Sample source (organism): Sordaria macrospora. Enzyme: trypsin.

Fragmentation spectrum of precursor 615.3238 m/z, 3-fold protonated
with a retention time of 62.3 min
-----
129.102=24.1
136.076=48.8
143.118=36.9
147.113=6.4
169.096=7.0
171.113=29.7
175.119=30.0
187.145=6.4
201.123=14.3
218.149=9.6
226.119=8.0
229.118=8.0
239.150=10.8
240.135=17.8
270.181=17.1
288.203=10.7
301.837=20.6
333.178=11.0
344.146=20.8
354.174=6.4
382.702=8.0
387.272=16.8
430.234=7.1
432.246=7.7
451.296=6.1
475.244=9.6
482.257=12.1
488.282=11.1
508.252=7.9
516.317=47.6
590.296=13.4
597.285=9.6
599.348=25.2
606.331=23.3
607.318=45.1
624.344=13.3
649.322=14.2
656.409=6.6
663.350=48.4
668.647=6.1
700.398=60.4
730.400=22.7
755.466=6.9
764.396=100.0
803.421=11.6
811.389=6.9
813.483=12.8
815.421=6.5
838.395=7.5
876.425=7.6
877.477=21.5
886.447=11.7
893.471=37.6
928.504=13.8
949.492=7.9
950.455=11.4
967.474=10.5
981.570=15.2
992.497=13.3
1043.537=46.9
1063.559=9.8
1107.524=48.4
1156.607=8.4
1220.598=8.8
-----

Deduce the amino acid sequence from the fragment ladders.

For precursor m/z 615.3238 and charge 3+: neutral mass 1842.950 Da.

Take water plus a proton (19.018) as the start and read the y series from the C-terminus:
y1 175.119: +156.101 = R
y2 288.203: +113.084 = L/I
y3 387.272: +99.069 = V
y4 516.317: +129.045 = E
y5 663.350: +147.033 = M(+15.99)
y6 764.396: +101.046 = T
y7 877.477: +113.081 = L/I
y8 992.497: +115.020 = D
y9 1107.524: +115.027 = D
y10 1220.598: +113.074 = L/I
Delta mass, final y ion to intact peptide (MH+): 623.36 = a gap (residues unknown)

b ions: N-terminus first, starting mass one proton (1.007):
b? 624.344: +623.337 = a gap (residues unknown)
b? 967.474: +343.130 = a gap (residues unknown)

Partial sequence: [gap 623.337]LDDLTM[Oxidation]EVLR. I and L are not distinguished.

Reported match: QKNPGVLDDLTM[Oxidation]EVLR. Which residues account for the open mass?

623.337: QKNPGV, 623.339 by calculation
The whole peptide comes to 1842.951 Da, against 1842.950 measured.

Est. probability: 0.99
Interpreted peaks:
y1 +R	175.119
y2 +L	288.203
y3 +V	387.272
y4 +E	516.317
y5 +M[Oxidation]	663.350
y6 +T	764.396
y6^2	382.702
y7 +L	877.477
y8 +D	992.497
y9 +D	1107.524
y10 +L	1220.598
b6	624.344
b9 +LDD	967.474
y5-CH4SO	599.348
y6-CH4SO	700.398
y7-CH4SO	813.483
y7-H2O^2	430.234
y8-CH4SO	928.504
y9-CH4SO	1043.537
b2-H2O	239.150
b2-NH3	240.135
b3-NH3	354.174
b4-NH3^2	226.119
b5-NH3	508.252
b6-H2O	606.331
b6-NH3	607.318
b9-NH3	950.455
b9-H2O^2	475.244
b10-NH3	1063.559
int. LD-CO	201.123
int. LD	229.118
int. LDD	344.146
int. PGVLD	482.257
int. PGVLDD	597.285
Another precursor seems to contribute: VAVAPDGNGGIYNALVDAK (3+), giving y1 147.113, b2 171.113, y2 218.149, b3 270.181, y3 333.178, y4 432.246, y8 893.471